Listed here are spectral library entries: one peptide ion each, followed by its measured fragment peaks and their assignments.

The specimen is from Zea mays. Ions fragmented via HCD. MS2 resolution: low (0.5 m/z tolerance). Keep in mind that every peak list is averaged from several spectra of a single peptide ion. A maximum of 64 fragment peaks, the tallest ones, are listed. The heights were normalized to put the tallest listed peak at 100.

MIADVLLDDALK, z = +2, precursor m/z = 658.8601
129.6 [2]
143.2 [2]
147.2 [4] y1
157.2 [2]
169.2 [2]
172.2 [31]
173.1 [1]
185.2 [3]
187.1 [3]
213.3 [2]
215.3 [1]
217.2 [100] a2
218.2 [6]
245.2 [23] b2
246.2 [2]
260.3 [4] y2
286.2 [8]
299.2 [2]
300.2 [6]
302.2 [4]
316.3 [4] b3
328.2 [2]
331.3 [7] y3
342.2 [2]
344.2 [3]
354.3 [2]
371.3 [3]
399.2 [7]
413.3 [2] b4-H2O
415.3 [7]
417.2 [2]
431.3 [8] b4
446.3 [10] y4
457.3 [2]
484.4 [2]
500.4 [2]
502.4 [2] a5
512.4 [4] b5-H2O
528.4 [5]
530.3 [3] b5
561.4 [11] y5
562.3 [2] y5 iso1
627.4 [3]
641.4 [2]
674.5 [18] y6
675.5 [4] y6 iso1
700.4 [2]
714.4 [2]
724.5 [1]
742.5 [4]
787.6 [28] y7
788.5 [6] y7 iso1
795.5 [2]
813.5 [5]
886.6 [13] y8
887.6 [4] y8 iso1
926.6 [2]
1001.6 [17] y9
1002.6 [5] y9 iso1
1054.7 [1] y10-H2O
1072.7 [57] y10
1073.7 [17] y10 iso1
1185.7 [4] y11
1186.8 [1] y11 iso1
Probability correct: 99%

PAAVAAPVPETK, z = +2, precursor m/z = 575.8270
129.4 [35]
130.2 [18]
136.0 [23]
141.3 [39] a2
143.1 [9]
147.1 [28] y1
157.2 [8]
159.1 [16]
169.1 [61] b2
171.2 [7]
175.1 [15]
182.2 [9]
183.1 [14]
185.2 [8]
187.2 [9]
197.2 [8]
199.2 [7]
200.2 [14]
201.2 [9]
212.1 [7] a3
227.2 [11]
230.2 [8] y2-H2O
240.2 [79] b3
241.1 [9]
242.2 [8]
248.2 [25] y2
278.3 [8]
311.2 [36] a4
328.2 [11]
339.3 [25] b4
382.2 [21] a5
410.3 [19] b5
423.3 [8]
438.4 [7]
456.3 [9] y4-H2O or y9++
461.2 [7]
462.1 [9]
474.3 [100] y4
475.3 [20] y4 iso1
481.3 [11] b6
502.3 [8]
517.6 [11]
524.3 [14]
558.4 [7]
567.4 [17]
578.4 [7] b7
623.4 [16]
670.5 [52] y6
671.5 [16] y6 iso1
673.4 [18]
674.5 [9]
738.5 [19]
741.5 [25] y7
742.5 [9] y7 iso1
770.3 [8]
812.5 [50] y8
813.6 [13] y8 iso1
837.5 [8]
856.4 [11]
911.7 [19] y9
924.5 [31]
982.6 [24] y10
983.7 [8] y10 iso1
1053.7 [10] y11
Probability correct: 99%